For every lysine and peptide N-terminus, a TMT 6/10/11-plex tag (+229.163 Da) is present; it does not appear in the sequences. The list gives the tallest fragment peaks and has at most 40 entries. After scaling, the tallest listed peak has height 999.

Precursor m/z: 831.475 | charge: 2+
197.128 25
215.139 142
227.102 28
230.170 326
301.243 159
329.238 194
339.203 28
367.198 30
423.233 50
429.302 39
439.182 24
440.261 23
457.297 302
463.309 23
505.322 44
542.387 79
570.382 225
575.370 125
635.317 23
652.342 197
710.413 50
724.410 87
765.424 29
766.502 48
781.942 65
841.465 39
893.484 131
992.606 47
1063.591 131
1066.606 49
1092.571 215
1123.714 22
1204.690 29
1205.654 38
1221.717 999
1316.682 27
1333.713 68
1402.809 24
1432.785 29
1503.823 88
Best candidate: VQIPVSRPDPEPV
Match confidence: 99%
Modified residues: only the fixed ones
Formula: C72[13C]4H125N18[15N]O22
Theoretical neutral mass: 1660.9351 Da
Matched intensity: 79%
Bonds covered: 7 of 12
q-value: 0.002
Source protein: Tight junction protein 1 (TJP1, O97758)
Residues: 112-124
Measured neutral mass: 1660.935 Da
Termini: one end was not made by the enzyme
Stretches of unproven order: P4-V5, S6-R7, P8-D9, P10-E11, P12-V13
Annotated peaks:
215.14	y2+
1092.57	y10+
1205.65	y11+
1333.71	y12+
329.24	b1+
457.30	b2+
570.38	b3+
766.50	b5+
505.32	b7++
1221.72	b9+
724.41	b11++
197.13	y2-H2O+
1316.68	y12-NH3+
992.61	b7-NH3+
1204.69	b9-NH3+
301.24	a1+
429.30	a2+
542.39	a3+
227.10	int. PE
339.20	int. QIP
439.18	int. PDPE
440.26	int. PVSR
652.34	int. PVSRPD
230.17	cleaved tag

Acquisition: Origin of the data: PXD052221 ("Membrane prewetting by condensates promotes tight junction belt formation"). organism=Canis lupus familiaris. Sample details: strain: MDCK-II. The protein sample was treated with trypsin for digestion. What were the spectra measured on? Orbitrap Fusion Lumos.